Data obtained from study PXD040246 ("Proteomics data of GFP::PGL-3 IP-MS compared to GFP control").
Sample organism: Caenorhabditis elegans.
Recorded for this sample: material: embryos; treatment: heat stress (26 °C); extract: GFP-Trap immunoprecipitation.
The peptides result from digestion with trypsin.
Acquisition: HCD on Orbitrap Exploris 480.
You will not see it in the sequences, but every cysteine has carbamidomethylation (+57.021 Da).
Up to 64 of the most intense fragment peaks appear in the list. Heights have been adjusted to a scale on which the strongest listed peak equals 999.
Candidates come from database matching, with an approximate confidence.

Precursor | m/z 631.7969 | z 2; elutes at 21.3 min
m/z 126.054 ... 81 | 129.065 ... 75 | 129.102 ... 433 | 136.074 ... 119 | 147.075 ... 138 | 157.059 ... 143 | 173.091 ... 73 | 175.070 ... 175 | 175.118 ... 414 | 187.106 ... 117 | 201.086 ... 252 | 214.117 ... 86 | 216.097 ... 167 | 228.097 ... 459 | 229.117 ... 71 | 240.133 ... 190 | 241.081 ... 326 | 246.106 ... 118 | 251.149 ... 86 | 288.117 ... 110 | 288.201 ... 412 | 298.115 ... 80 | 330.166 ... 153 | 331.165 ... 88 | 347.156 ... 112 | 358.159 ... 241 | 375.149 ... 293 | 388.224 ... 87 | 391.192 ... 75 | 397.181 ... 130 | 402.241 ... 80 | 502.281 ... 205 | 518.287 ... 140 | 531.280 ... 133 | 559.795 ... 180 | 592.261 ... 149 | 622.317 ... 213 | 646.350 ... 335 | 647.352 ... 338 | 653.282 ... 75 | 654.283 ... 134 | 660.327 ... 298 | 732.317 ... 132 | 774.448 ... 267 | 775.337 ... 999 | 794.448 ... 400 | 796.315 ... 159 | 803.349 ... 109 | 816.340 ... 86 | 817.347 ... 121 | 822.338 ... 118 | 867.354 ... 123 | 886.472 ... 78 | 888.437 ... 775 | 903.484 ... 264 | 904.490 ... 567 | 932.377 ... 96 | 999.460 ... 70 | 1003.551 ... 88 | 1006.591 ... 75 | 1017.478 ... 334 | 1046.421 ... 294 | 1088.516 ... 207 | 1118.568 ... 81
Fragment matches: 147.075 -> a2, 157.059 -> b2-H2O, 175.070 -> b2, 175.118 -> y1, 228.097 -> b3-H2O, 246.106 -> b3, 288.117 -> internal SAE, 288.201 -> y2, 347.156 -> a4, 358.159 -> internal EID, 375.149 -> b4, 402.241 -> y3, 531.280 -> y4, 660.327 -> y5, 888.437 -> y7, 999.460 -> y8-H2O, 1017.478 -> y8, 1088.516 -> y9
Likeliest peptide: SSAEIDEENLR 0.99
PTMs: none; Theoretical neutral mass: 1261.5786 Da; Matched intensity: 35%; Backbone bonds with an ion: 8 of 10; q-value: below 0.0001; Stretches of unproven order: I5-D6